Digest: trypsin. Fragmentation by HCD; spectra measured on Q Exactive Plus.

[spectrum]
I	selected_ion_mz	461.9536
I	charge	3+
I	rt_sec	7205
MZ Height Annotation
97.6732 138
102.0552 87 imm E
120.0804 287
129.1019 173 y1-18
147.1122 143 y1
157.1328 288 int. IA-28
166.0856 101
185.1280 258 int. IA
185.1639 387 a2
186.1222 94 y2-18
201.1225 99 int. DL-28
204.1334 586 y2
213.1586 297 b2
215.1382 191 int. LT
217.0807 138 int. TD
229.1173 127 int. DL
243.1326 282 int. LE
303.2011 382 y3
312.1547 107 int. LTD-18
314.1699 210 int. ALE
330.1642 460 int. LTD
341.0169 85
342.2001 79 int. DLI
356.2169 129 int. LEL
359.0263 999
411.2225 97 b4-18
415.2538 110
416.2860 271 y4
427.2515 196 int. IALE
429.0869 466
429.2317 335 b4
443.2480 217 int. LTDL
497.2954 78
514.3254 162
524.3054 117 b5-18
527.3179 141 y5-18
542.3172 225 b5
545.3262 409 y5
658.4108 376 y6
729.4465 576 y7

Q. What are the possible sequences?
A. VLTDLIALELVGK
Assignment confidence: confident
Close rivals: none

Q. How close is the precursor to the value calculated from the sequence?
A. The theoretical m/z is 461.9534, which gives an error of +0.4 ppm.

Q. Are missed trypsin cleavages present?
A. The peptide contains none.